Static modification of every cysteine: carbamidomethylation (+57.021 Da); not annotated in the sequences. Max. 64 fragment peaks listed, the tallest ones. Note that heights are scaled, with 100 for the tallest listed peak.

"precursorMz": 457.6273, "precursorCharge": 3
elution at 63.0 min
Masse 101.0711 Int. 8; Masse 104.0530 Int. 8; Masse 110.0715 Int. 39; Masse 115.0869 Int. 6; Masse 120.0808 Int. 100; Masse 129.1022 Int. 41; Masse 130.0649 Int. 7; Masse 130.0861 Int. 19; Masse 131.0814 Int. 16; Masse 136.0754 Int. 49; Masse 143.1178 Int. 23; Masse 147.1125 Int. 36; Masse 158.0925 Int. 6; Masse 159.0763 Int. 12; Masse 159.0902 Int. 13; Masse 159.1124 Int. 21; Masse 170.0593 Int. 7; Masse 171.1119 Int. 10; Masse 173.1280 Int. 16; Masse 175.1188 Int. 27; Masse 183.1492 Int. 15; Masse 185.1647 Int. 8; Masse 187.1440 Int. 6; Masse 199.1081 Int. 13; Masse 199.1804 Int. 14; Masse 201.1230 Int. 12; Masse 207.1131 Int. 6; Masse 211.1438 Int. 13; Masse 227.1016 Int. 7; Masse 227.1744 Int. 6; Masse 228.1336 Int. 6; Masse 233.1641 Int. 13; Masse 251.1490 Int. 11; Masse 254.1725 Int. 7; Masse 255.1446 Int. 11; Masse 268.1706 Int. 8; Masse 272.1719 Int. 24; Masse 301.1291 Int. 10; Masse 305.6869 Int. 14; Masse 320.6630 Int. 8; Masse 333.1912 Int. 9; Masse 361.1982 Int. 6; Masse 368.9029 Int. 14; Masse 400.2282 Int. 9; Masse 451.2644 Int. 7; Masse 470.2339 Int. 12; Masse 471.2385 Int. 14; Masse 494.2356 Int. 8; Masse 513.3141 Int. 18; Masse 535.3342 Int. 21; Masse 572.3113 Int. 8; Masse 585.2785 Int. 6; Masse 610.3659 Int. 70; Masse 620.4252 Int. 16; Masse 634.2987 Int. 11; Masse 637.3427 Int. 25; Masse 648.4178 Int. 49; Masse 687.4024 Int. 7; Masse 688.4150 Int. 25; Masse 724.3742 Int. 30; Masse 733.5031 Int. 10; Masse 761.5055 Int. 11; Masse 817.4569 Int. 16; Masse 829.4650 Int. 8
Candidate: PARPLLLPLQPR
Estimated confidence: 99%
Mods: none
Molecular formula: C64H111N19O14
Calculated mass: 1369.8558 Da
Precursor error: +3.1 ppm
Share of listed intensity explained: 28%
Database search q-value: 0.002
Protein match: AP-5 complex subunit beta-1 (AP5B1, Q2VPB7)
Position in protein: 720-731
Residues whose order the peaks leave open: P1-L5
Peak annotations: y5 (610.3659); b6 (648.4178); y1 (175.1188); y2 (272.1719); b5 (535.3342); y4 (513.3141); a6 (620.4252); y5²⁺ (305.6869); b7 (761.5055); y2-NH3 (255.1446); a7 (733.5031); y3 (400.2282); b5²⁺ (268.1706); Imm-Q (101.0711); y1-NH3 (158.0925)

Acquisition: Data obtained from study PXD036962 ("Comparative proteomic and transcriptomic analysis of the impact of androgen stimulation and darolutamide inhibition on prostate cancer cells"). Source species: Homo sapiens. The sample: strain: VCaP; material: prostate cancer cell line. Digest: trypsin. Spectra were recorded on Q Exactive Plus using HCD fragmentation.